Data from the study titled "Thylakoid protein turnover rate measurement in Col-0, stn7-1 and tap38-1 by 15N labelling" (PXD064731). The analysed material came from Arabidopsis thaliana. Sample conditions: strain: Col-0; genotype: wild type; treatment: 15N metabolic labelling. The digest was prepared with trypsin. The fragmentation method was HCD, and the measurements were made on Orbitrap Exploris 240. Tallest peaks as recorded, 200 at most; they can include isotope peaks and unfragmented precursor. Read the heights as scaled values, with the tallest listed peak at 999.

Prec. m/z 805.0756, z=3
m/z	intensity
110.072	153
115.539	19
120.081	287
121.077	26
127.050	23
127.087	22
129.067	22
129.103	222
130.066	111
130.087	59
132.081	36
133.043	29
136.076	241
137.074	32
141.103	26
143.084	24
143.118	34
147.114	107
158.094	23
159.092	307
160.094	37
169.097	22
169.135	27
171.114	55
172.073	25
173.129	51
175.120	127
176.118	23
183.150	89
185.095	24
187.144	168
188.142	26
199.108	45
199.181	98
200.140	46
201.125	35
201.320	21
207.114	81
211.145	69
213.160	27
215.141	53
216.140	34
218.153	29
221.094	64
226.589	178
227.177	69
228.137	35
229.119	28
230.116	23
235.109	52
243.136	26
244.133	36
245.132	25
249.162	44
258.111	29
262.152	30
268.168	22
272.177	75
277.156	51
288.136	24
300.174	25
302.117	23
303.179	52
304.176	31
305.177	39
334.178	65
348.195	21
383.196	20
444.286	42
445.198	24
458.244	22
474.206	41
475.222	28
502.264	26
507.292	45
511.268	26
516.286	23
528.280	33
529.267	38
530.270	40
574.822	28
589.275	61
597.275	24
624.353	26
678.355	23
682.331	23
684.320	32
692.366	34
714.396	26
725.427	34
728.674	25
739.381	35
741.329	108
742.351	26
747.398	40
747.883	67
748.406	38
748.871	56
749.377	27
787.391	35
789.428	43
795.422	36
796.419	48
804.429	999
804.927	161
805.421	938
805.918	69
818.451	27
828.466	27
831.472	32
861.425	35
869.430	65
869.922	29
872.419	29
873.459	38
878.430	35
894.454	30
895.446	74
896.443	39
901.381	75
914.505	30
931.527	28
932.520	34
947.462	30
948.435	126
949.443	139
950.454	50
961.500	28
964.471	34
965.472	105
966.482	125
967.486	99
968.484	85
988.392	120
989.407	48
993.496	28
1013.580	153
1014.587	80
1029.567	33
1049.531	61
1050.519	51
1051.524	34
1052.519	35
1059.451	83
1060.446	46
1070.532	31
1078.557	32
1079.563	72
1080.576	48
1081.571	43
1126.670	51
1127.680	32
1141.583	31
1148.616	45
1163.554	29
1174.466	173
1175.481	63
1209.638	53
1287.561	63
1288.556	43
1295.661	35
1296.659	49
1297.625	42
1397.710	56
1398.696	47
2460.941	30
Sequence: AYLKPVLGGNIIDASC[Carbamidomethyl]GSGMFSR
Probability correct: 0.99
Modified residues: carbamidomethylation on C16 | Chemical formula: C105H169N29O32S2 | Error: +5.0 ppm | Share of listed intensity explained: 19% | Cleavages seen: 13 of 22 | Observed mass: 2412.205 Da
Identified fragments: {"120.081": "imm(F)", "136.076": "imm(Y)", "1174.466": "y11", "1013.580": "b10", "175.120": "y1", "988.392": "y9", "741.329": "y7", "1059.451": "y10", "207.114": "a2", "1014.587": "b10 isotope", "901.381": "y8", "1287.561": "y12", "235.109": "b2", "1126.670": "b11", "1060.446": "y10 isotope", "507.292": "b10++", "1288.556": "y12 isotope", "228.137": "internal-LGG", "684.320": "y6", "1127.680": "b11 isotope", "262.152": "y2", "133.043": "imm(C(cam))", "597.275": "y5", "158.094": "y1-NH3", "348.195": "b3"}